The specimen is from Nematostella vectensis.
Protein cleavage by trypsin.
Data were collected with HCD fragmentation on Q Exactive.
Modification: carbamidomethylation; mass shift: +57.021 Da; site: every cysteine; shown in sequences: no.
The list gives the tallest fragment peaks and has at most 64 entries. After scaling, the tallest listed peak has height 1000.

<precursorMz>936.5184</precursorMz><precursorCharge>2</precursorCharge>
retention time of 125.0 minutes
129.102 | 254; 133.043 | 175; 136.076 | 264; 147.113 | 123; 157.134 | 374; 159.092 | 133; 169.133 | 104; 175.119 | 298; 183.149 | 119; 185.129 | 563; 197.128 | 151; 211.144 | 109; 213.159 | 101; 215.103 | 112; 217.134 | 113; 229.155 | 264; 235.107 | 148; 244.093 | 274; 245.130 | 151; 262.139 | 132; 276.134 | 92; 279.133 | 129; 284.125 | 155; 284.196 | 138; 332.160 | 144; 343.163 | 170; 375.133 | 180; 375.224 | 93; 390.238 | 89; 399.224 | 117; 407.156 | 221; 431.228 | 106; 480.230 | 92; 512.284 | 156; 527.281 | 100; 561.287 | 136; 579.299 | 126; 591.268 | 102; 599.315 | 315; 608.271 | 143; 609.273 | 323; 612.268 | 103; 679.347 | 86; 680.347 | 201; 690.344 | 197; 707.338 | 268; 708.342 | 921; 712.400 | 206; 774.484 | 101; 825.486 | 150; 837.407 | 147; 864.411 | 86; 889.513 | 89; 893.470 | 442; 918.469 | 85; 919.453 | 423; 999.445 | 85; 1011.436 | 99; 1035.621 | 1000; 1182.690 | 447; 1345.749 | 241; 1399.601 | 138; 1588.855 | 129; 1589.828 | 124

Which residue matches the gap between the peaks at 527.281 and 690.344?
The interval measures 163.063 and matches tyrosine (Y), residue mass 163.063.

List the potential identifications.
{"ALVDQYFPIIISHLDK": "firm, 99%"}

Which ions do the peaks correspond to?
y9 1035.62
b2 185.13
y10 1182.69
a2 157.13
y5 599.32
Y immonium 136.08
y1-H2O 129.10
y11 1345.75
internal-DQY 407.16
y6 712.40
b6 690.34
internal-VDQ 343.16
y4 512.28
y7 825.49
b7 837.41
b3 284.20
y2 262.14
y13 1588.86
y1 147.11
b4 399.22
b5 527.28
y3 375.22

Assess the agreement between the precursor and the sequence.
theoretical_mz=936.5169; error=+1.6 ppm.

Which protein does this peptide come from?
Prosaposin (NEMVEDRAFT_v1g244035, A7SAT7), residues 241 to 256.

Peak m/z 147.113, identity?
m/z 147.113 is identified as y1, representing the last residue (K), charge 1+.

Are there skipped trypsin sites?
Zero.